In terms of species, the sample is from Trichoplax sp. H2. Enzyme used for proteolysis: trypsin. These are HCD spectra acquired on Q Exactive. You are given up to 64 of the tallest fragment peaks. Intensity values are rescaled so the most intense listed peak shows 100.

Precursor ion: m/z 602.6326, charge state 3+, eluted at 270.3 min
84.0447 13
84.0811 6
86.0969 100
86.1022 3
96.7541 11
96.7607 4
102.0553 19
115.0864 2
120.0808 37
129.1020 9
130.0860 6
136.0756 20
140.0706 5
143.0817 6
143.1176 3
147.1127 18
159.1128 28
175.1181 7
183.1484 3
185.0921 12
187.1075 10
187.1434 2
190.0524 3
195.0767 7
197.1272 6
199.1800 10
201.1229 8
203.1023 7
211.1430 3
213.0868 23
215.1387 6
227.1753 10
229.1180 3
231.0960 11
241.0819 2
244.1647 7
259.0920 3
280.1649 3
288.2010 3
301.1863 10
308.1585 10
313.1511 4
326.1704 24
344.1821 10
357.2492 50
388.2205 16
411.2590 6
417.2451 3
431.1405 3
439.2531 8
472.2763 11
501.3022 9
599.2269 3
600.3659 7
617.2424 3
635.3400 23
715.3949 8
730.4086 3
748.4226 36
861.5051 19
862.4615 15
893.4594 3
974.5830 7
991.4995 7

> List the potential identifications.
SVGDEEVVEFDVLSGPK (prob. 99%)

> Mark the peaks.
84.0447 → E-18 immonium
84.0811 → K-17 immonium
86.0969 → L/I immonium
102.0553 → E immonium
120.0808 → F immonium
129.1020 → y1-18
130.0860 → y1-17
147.1127 → y1
159.1128 → a2
187.1075 → b2
244.1647 → y2
301.1863 → y3
388.2205 → y4
431.1405 → int. GDEE
501.3022 → y5
599.2269 → b6-18
600.3659 → y6
617.2424 → b6
715.3949 → y7
862.4615 → y8
991.4995 → y9
Apparently also in the isolation window: ETLLLYDPLK (2+, m/z 602.84): b2 231.0960, b3 344.1821, y3 357.2492, y4 472.2763, y5 635.3400, y6 748.4226, y7 861.5051